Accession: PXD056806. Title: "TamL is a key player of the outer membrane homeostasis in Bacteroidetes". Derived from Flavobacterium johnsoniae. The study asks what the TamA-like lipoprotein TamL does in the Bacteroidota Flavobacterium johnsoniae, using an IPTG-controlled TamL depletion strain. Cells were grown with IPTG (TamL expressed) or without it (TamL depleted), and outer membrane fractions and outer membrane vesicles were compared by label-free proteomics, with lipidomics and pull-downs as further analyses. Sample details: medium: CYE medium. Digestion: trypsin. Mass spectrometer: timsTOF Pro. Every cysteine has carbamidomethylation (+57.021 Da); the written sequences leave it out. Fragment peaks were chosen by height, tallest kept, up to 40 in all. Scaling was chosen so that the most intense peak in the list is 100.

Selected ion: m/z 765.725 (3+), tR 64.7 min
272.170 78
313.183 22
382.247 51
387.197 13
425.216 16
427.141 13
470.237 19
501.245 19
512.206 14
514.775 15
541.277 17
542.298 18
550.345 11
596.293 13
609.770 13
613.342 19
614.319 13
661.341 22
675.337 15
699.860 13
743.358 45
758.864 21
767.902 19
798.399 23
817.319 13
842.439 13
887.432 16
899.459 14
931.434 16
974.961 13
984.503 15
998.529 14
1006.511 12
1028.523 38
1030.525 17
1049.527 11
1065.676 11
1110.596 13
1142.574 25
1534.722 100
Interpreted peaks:
272.170  y2
313.183  b4
387.197  y3
470.237  y9-NH3²⁺
501.245  y4
614.319  y5
699.860  y14²⁺
743.358  y6
842.439  y7
899.459  y8
1110.596  b12
Rank 1: AGIAPLTTDGVNASAGGVQ[+0.9840]INDPR (fairly high)
Modifications: deamidation on Q19 | Share of listed intensity explained: 30% | Cleavages seen: 10 of 23 | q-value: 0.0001 | Organism: Flavobacterium johnsoniae | Observed mass: 2294.153 Da | Order not fixed by the main ion series: A1-A4, P5-G10, V11-N12, A13-G16, P23-R24